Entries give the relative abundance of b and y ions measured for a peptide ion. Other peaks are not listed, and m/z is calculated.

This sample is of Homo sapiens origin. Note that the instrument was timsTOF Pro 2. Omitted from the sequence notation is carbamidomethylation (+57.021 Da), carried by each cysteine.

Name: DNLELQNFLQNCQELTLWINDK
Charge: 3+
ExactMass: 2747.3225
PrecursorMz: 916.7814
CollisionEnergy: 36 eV
peak_list:
  230.0771: 0.354  # b2
  262.1397: 0.638  # y2
  343.1612: 0.376  # b3
  376.1827: 0.435  # y3
  472.2038: 0.823  # b4
  489.2667: 0.561  # y4
  585.2878: 0.531  # b5
  675.3461: 1.000  # y5
  710.3505: 0.358  # y11 2+
  713.3464: 0.362  # b6
  767.3719: 0.421  # y12 2+
  788.4301: 0.214  # y6
  827.3893: 0.760  # b7
  831.4012: 0.454  # y13 2+
  887.9432: 0.746  # y14 2+
  889.4778: 0.576  # y7
  974.4578: 0.502  # b8
  1002.5618: 0.369  # y8
  1082.5282: 0.336  # y17 2+
  1087.5419: 0.229  # b9
  1131.6045: 0.413  # y9
  1139.0703: 0.424  # y18 2+
  1215.6005: 0.273  # b10
  1259.6631: 0.273  # y10
  1419.6937: 0.136  # y11
  1489.6740: 0.247  # b12

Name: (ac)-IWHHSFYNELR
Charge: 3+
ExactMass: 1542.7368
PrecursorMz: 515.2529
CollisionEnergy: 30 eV
peak_list:
  288.2030: 0.367  # y2
  352.1692: 0.469  # b5 2+
  417.2456: 0.241  # y3
  425.7034: 0.212  # b6 2+
  531.2885: 0.378  # y4
  685.3198: 0.450  # b10 2+
  694.3519: 1.000  # y5
  703.3311: 0.229  # b5
  841.4203: 0.158  # y6
  850.3995: 0.144  # b6

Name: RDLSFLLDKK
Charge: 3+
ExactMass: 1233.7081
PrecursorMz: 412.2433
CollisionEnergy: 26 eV
peak_list:
  272.1353: 0.369  # b2
  275.2078: 0.212  # y2
  385.2194: 0.332  # b3
  390.2347: 0.614  # y3
  472.2514: 0.688  # b4
  503.3188: 0.355  # y4
  616.4028: 1.000  # y5
  619.3198: 0.808  # b5
  732.4039: 0.099  # b6
  763.4713: 0.225  # y6
  960.5149: 0.118  # b8